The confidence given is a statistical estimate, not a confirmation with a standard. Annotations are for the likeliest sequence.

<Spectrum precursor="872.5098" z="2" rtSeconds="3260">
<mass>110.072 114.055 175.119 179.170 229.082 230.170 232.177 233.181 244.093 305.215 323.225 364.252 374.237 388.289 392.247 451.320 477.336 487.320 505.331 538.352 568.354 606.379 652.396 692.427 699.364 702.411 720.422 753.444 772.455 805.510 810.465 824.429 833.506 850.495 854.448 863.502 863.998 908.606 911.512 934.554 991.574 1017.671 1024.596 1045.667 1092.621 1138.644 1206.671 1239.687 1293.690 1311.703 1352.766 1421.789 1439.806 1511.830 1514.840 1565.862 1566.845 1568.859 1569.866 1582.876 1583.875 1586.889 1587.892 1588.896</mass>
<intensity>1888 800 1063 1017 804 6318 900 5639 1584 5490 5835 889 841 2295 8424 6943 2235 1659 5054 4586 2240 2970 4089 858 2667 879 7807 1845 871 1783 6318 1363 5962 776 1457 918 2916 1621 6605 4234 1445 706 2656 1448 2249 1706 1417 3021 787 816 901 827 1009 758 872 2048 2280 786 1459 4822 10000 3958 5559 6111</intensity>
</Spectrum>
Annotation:
305.215 whole tag
364.252 a1
392.247 b1
451.320 y1
477.336 a2
487.320 b2-H2O
505.331 b2
538.352 y2
606.379 b3
652.396 y3
692.427 a4
702.411 b4-H2O
720.422 b4
753.444 y4
805.510 a5
810.465 y5
833.506 b5
863.502 p-H2O 2+
863.998 p-NH3 2+
911.512 y6
934.554 b6
991.574 b7
1024.596 y7
1092.621 b8
1138.644 y8
1206.671 b9
1239.687 y9
1293.690 b10
1352.766 y10
Interpretation: [+304.2071]-SITNLTGTNSK[+304.2071]
Est. probability: 0.99
Not ruled out: none found
Modified residues: a TMTpro tag on the N-terminus and a TMTpro tag on K11; Formula: C62[13C]14H132N16[15N]4O25; Error: +1.5 ppm; Cleavages seen: 10 of 10; From protein: Ras and EF-hand domain-containing protein (RASEF, Q8IZ41); Organism: Homo sapiens; Neutral mass: 1743.005 Da

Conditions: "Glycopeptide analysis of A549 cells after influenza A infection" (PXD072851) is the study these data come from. Sample details: organism: Homo sapiens; influenza A virus; strain: A549; material: cells; fraction: F13. Digested with trypsin. The experiment used HCD for fragmentation.